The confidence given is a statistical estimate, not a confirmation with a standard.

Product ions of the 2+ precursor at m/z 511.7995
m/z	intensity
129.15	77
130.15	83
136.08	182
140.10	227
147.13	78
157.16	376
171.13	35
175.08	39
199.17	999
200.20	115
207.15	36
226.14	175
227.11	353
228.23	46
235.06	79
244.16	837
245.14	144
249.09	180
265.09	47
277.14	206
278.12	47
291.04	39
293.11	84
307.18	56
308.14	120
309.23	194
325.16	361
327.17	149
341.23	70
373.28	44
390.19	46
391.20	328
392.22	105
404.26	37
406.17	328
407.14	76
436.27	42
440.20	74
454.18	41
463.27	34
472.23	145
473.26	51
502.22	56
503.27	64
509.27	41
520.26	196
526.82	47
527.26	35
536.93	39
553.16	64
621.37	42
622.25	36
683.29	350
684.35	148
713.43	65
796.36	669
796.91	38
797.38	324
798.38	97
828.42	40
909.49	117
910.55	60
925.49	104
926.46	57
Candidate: LLLYEFPK - 99%
Modified residues: none; Formula: C52H79N9O12; Error: -0.4 ppm; Explained intensity: 51%; Bonds covered: 7 of 7; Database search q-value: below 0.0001; From protein: UPF0182 protein Tery_4385 (Tery_4385, Q10WK0); Species: Trichodesmium erythraeum; Observed mass: 1021.584 Da
Ion assignments:
y1-H2O	129.15
y1-NH3	130.15
imm(Y)	136.08
y1	147.13
a2	199.17
y2-H2O	226.14
b2	227.11
y2	244.16
y3-H2O	373.28
y3	391.20
y3 iso1	392.22
y4-H2O	502.22
y4	520.26
y5	683.29
y5 iso1	684.35
y6	796.36
y7	909.49
y7 iso1	910.55

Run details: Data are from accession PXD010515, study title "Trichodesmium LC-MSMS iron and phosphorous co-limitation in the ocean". Derived from Trichodesmium erythraeum IMS101. The protein sample was treated with trypsin for digestion. MS/MS acquired on Orbitrap Fusion. The fragment scans are low resolution (about ±0.5 m/z).